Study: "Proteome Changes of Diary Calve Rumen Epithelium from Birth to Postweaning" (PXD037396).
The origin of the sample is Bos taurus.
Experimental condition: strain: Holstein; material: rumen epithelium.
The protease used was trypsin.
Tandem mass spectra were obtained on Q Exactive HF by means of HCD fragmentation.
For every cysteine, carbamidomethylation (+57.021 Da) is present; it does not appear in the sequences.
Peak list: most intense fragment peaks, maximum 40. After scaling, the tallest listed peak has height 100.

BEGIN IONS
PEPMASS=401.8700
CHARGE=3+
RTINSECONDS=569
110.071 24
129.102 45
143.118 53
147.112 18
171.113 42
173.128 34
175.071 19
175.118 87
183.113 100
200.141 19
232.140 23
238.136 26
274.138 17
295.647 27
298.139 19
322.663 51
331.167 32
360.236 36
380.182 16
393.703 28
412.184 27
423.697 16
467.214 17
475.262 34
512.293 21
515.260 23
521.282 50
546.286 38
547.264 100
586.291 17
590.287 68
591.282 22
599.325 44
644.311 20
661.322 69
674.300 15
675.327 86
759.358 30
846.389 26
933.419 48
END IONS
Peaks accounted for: 175.118 y1 | 661.322 y6 | 590.287 y5 | 360.236 y3 | 475.262 y4 | 331.167 y6 2+ | 412.184 b4-H2O | 295.647 y5 2+ | 238.136 y4 2+ | 232.140 y2 | 200.141 a2
Suggested sequence: QVDSLAN(deam)DKGR
Confidence in the match: 98%
Not ruled out: none in contention
Mods: deamidation on N7 | Calculated monoisotopic mass: 1202.5891 Da | Mass error: -0.8 ppm | Bond coverage: 6 of 10 | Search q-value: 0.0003 | Protein: KRT4 protein (KRT4, A4IFP2) | Residues: 208-218 | Neutral mass: 1202.588 Da